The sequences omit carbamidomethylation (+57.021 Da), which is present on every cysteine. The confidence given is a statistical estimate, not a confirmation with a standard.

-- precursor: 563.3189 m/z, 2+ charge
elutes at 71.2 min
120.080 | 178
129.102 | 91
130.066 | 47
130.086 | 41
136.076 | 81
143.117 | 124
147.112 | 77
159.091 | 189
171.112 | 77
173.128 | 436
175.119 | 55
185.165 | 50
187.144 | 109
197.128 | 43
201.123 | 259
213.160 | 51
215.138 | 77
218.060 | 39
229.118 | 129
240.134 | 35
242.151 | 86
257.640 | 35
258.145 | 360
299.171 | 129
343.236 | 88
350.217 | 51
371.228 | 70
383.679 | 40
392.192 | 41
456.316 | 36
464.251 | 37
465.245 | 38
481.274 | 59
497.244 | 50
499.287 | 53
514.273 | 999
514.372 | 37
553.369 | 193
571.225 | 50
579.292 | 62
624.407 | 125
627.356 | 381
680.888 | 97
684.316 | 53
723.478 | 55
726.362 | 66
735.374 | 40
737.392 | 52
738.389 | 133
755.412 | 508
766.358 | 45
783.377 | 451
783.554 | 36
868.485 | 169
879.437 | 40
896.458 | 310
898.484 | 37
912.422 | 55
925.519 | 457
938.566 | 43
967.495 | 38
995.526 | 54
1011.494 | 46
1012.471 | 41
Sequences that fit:
* SLGLQLPGGQR, 0.99
Calculated mass: 1124.6302 Da; Measured neutral mass: 1124.623 Da; Order not shown by the fragments: S1-L2, P7-Q10
What each peak is: [(175.119, "y1 +R"), (514.273, "y5"), (257.640, "y5 2+"), (627.356, "y6 +L"), (755.412, "y7 +Q"), (925.519, "y9 +GL"), (201.123, "b2 +SL"), (258.145, "b3 +G"), (371.228, "b4 +L"), (499.287, "b5 +Q"), (497.244, "y5-NH3"), (738.389, "y7-NH3"), (240.134, "b3-H2O"), (481.274, "b5-H2O"), (173.128, "a2"), (143.117, "int(LG-CO)"), (171.112, "int(LG)"), (242.151, "int(LQ)"), (299.171, "int(GLQ)")]

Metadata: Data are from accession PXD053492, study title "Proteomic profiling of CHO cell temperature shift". The biological source of the sample is Cricetulus griseus. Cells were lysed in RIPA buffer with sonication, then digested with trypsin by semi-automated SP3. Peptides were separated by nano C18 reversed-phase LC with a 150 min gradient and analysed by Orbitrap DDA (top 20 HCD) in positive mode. Conditions of this sample: strain: CHO-K1 (monoclonal antibody producing); material: cells; medium: SFM-II; treatment: 37 °C (no shift). Proteolysis: trypsin. Fragmentation was carried out by HCD, with Orbitrap Eclipse as the instrument.